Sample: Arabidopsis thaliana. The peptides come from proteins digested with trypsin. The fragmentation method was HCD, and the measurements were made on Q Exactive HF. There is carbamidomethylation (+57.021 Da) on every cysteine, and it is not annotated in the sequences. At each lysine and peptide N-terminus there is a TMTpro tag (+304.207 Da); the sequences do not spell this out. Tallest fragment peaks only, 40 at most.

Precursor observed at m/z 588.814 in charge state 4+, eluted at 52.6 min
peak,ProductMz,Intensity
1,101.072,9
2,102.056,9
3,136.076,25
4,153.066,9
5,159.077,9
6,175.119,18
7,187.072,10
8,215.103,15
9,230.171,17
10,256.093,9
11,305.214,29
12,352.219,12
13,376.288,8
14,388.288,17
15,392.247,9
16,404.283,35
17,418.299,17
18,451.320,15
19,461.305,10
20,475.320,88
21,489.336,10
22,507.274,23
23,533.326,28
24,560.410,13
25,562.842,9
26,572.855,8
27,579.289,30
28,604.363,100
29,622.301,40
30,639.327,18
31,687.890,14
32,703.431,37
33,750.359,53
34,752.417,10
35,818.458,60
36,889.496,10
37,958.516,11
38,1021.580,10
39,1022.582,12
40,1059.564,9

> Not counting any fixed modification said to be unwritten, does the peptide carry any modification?
No, there is none to report.

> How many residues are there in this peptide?
Length: 15 residues.

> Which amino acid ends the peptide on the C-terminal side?
Arginine, symbol R.

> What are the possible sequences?
- SDDQVESYIKPSYGR | secure, 99%

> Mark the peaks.
101.072 is Imm-Q; 102.056 is Imm-E; 136.076 is Imm-Y; 175.119 is y1; 305.214 is tag ion; 392.247 is b1; 507.274 is b2; 562.842 is y7 2+; 579.289 is y5; 622.301 is b3; 687.890 is y9 2+; 750.359 is b4; 752.417 is y10 2+

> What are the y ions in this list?
y1, y5, y7, y9 and y10.

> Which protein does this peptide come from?
Uncharacterized protein At5g39570 (At5g39570, Q9FKA5), residues 276 to 290.